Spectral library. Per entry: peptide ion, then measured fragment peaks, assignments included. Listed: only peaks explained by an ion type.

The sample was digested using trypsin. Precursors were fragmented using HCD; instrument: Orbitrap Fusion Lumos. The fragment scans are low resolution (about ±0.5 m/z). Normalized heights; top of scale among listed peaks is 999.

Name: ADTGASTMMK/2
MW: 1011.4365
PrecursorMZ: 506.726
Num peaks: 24
159.09 449 a2+
187.13 319 b2+
278.17 171 y2+
288.13 98 b3+
299.16 89 y5++
327.23 79 b4-H2O+
391.21 53 y3-H2O+
398.31 69 b5-H2O+
409.30 149 y3+
413.89 125 y8++
510.29 162 y4+
579.37 53 y5-H2O+
597.34 558 y5+
598.30 186 y5+ isotope
668.36 469 y6+
669.32 176 y6+ isotope
725.40 999 y7+
726.39 422 y7+ isotope
808.45 63 y8-H2O+
826.45 728 y8+
827.39 323 y8+ isotope
923.43 85 y9-H2O+
941.45 140 y9+
942.42 69 y9+ isotope
Certainty: almost certain

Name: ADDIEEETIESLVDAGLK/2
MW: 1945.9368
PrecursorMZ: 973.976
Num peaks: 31
187.05 199 b2+
302.16 999 b3+
317.19 262 y3+
388.24 706 y4+
415.17 188 b4+
503.35 432 y5+
526.25 193 b5-H2O+
544.24 276 b5+
584.39 216 y6-H2O+
602.36 498 y6+
645.39 245 a6+
655.32 216 b6-H2O+
673.26 204 b6+
802.53 690 y8+
885.35 248 b8-H2O+
886.41 160 b8-H2O+ isotope
913.56 152 y9-H2O+
931.50 884 y9+
932.52 398 y9+ isotope
1044.55 562 y10+
1145.62 747 y11+
1146.60 413 y11+ isotope
1256.66 160 y12-H2O+
1274.79 721 y12+
1275.73 375 y12+ isotope
1386.77 237 y13-NH3+
1403.79 587 y13+
1404.88 519 y13+ isotope
1514.79 227 y14-H2O+
1532.80 429 y14+
1533.84 468 y14+ isotope
Certainty: almost certain

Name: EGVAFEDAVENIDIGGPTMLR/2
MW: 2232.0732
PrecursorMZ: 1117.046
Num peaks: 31
268.11 147 b3-H2O+
286.16 268 b3+
339.16 195 b4-H2O+
486.22 217 b5-H2O+
605.38 156 a6+
633.37 175 b6+
674.42 149 y6+
730.32 223 b7-H2O+
731.39 999 y7+
732.32 285 y7+ isotope
801.32 189 b8-H2O+
844.62 593 y8+
845.45 300 y8+ isotope
959.54 599 y9+
960.40 347 y9+ isotope
1072.70 287 y10+
1186.70 507 y11+
1187.64 399 y11+ isotope
1256.69 157 b12-H2O+
1298.67 188 y12-NH3+
1315.72 991 y12+
1316.69 635 y12+ isotope
1414.88 594 y13+
1415.76 316 y13+ isotope
1485.84 482 y14+
1486.77 222 y14+ isotope
1600.85 593 y15+
1601.83 328 y15+ isotope
1729.90 545 y16+
1730.85 342 y16+ isotope
1876.90 138 y17+
Certainty: almost certain

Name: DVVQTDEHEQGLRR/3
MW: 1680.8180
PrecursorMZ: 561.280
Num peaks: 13
175.06 36 y1+
187.15 347 a2+
215.12 184 b2+
286.21 22 a3+
448.45 93 y7++
512.96 255 y8++
570.47 110 y9++
621.06 581 y10++
629.42 21 y5+
676.21 353 b12++
685.11 713 y11++
725.72 100 y12-H2O++ or y12-NH3++
734.60 999 y12++
Certainty: almost certain

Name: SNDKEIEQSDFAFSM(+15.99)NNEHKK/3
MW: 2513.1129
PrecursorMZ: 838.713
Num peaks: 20
275.28 303 y2+
412.38 430 y3+
556.39 396 b5-H2O+
574.37 721 b5+
575.22 291 b5+ isotope
611.53 284 y10++
687.43 611 b6+
688.42 276 b6+ isotope
769.50 446 y6+
816.57 500 b7+
916.54 333 y7+
971.20 415 y16++
1003.56 999 y8+
1004.47 730 y8+ isotope
1146.51 923 b10+
1147.50 673 b10+ isotope
1150.56 771 y9+
1151.59 485 y9+ isotope
1221.58 413 y10+
1222.60 270 y10+ isotope
Certainty: almost certain